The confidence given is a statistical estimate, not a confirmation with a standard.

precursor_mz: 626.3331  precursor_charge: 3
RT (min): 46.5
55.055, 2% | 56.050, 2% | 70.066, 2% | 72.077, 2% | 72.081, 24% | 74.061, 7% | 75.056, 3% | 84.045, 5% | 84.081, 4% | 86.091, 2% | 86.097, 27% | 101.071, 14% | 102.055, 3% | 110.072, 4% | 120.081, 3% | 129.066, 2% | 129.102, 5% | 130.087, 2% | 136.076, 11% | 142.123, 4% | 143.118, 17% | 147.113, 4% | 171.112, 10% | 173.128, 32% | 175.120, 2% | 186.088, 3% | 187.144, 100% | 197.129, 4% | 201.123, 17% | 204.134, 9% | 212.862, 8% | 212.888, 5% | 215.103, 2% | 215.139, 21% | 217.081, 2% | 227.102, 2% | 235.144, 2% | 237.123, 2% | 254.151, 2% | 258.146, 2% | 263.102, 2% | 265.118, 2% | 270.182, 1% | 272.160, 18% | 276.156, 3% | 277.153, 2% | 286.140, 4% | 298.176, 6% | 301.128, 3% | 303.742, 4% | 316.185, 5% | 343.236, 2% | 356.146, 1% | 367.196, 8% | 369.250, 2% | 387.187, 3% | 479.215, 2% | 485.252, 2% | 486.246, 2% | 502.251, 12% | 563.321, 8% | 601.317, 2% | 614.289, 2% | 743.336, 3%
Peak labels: 147.113 is y1 +K | 74.061 is y1^2+ | 204.134 is y2 +G | 367.196 is y3 +Y | 563.321 is y5 +PV | 215.139 is b2 +TI | 316.185 is b3 +T | 129.102 is y1-H2O | 130.087 is y1-NH3 | 197.129 is b2-H2O | 298.176 is b3-H2O | 187.144 is a2 | 143.118 is int VA-CO | 171.112 is int VA | 173.128 is int TV-CO | 201.123 is int TV | 215.103 is int VD | 217.081 is int DT | 237.123 is int TY-CO | 254.151 is int TVA-H2O | 265.118 is int TY | 270.182 is int VAV | 272.160 is int TVA | 286.140 is int AVD | 387.187 is int AVDT | 479.215 is int VDTY | 70.066 is imm P | 72.081 is imm V | 84.081 is imm K-NH3 | 86.097 is imm L/I | 110.072 is imm H | 136.076 is imm Y
Likeliest peptide: TITVAVDTYVNHPVYGK
Probability correct: 0.90
Modified residues: none
Precursor mass error: +2.3 ppm
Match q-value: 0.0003
Taxon: Fructobacillus tropaeoli
Neutral mass: 1875.977 Da

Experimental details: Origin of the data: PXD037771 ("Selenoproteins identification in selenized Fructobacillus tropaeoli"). This one is from Fructobacillus tropaeoli. Sample details: strain: CRL 2034; material: cell-free extract; medium: MRSf; time: 24 h growth; extract: size-exclusion chromatography selenium peak fraction, trypsin digest. Protein digestion was performed with trypsin. Acquisition details: instrument Q Exactive HF, fragmentation HCD.